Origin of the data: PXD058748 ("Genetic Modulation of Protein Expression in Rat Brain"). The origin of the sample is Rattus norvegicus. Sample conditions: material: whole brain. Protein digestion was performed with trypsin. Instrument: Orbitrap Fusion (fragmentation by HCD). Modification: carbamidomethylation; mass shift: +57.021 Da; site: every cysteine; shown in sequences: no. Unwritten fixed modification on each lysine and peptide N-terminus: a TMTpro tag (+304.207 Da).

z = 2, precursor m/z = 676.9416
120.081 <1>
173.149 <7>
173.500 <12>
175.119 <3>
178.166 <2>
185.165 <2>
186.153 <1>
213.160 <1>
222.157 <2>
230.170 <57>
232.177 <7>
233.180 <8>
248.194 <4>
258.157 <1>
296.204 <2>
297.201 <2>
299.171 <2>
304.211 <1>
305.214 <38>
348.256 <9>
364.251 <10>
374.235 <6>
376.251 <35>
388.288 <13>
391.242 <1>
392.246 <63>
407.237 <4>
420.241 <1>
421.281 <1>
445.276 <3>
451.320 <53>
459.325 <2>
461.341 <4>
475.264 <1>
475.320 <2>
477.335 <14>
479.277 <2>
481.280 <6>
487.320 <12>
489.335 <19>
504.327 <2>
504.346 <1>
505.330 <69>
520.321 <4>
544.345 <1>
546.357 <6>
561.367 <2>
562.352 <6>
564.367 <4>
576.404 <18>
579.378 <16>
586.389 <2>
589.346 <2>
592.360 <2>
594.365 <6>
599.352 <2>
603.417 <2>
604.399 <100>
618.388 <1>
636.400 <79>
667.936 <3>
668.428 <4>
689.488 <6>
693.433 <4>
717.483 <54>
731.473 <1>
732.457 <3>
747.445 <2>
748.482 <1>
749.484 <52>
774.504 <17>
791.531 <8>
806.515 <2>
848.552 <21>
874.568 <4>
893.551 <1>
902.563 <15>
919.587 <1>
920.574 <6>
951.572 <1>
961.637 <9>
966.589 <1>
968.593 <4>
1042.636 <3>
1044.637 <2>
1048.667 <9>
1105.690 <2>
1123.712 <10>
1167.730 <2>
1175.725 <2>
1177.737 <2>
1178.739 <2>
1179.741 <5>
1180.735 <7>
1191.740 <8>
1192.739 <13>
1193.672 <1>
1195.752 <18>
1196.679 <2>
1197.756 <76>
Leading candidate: SLVLGQK
ID confidence: almost certain, 99%
PTMs: only the fixed ones | Calculated monoisotopic mass: 1351.8684 Da | Backbone bonds with an ion: 6 of 6 | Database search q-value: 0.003 | Species: Rattus norvegicus | Residues whose order the peaks leave open: none
Ion assignments:
604.399,b3+
636.400,y3+
505.330,b2+
392.246,b1+
717.483,b4+
451.320,y1+
749.484,y4+
305.214,intact tag
848.552,y5+
576.404,a3+
774.504,b5+
579.378,y2+
902.563,b6+
477.335,a2+
487.320,b2-H2O+
364.251,a1+
961.637,y6+
689.488,a4+
562.352,y2-NH3+
874.568,a6+
668.428,precursor-NH3++
732.457,y4-NH3+
667.936,precursor-H2O++
586.389,b3-H2O+
561.367,y2-H2O+
299.171,LGQ internal
185.165,LV-CO internal
213.160,LV internal
731.473,y4-H2O+
618.388,y3-H2O+